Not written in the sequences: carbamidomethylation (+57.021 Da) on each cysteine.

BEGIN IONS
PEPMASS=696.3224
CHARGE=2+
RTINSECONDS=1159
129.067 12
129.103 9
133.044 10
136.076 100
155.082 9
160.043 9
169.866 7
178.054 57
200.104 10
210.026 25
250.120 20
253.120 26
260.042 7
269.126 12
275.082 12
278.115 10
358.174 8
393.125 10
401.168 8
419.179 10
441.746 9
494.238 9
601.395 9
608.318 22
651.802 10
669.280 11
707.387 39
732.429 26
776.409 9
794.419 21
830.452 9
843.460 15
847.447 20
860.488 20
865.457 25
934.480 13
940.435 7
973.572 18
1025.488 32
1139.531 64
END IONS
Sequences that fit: {"AGASAIHVSACNYA": 0.99}
Formula: C58H90N18O20S | Precursor error: +0.2 ppm | Explained intensity: 61% | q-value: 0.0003 | Neutral mass: 1390.630 Da | Order taken from the database: A1-G2, S4-A5, I6-H7
Identified fragments:
m/z 136.076: immonium Y
m/z 1139.531: b12
m/z 707.387: b8
m/z 1025.488: b11
m/z 253.120: y2
m/z 865.457: b10
m/z 608.318: b7
m/z 794.419: b9
m/z 847.447: b10-H2O
m/z 250.120: int. NY-CO
m/z 275.082: int. CN
m/z 129.067: b2
m/z 269.126: b4-H2O
m/z 133.044: immonium C(cam)
m/z 278.115: int. NY
m/z 200.104: b3
m/z 651.802: b13²⁺
m/z 776.409: b9-H2O
m/z 358.174: b5

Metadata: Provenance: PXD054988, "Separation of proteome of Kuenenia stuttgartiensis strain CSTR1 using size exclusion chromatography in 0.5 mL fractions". The sample material stems from Candidatus Kuenenia stuttgartensis. The sample: run type: fraction series; strain: CSTR1; material: cell extract; extract: size exclusion fraction F18 (0.5 mL); fraction: F18. The enzyme used for digestion was trypsin. Which instrument and fragmentation? Orbitrap Fusion and HCD.